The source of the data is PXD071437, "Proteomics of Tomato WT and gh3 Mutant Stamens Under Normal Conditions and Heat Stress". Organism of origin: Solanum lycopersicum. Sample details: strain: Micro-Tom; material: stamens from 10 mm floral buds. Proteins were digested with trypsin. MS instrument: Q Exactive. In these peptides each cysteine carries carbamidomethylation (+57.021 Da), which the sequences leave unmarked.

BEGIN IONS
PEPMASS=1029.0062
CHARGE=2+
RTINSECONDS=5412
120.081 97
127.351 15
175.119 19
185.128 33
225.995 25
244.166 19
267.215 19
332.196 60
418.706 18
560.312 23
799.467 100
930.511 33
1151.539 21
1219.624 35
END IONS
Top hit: AIFLDYDGTMMPQNSIIK - 0.90
Formula: C92H145N21O28S2 | Monoisotopic mass: 2056.0009 Da | Backbone bonds with an ion: 6 of 17 | Measured neutral mass: 2055.998 Da
Peak annotations: imm(F) = 120.081; b2 = 185.128; b3 = 332.196; b5 = 560.312; y7 = 799.467; y8 = 930.511; y11 = 1219.624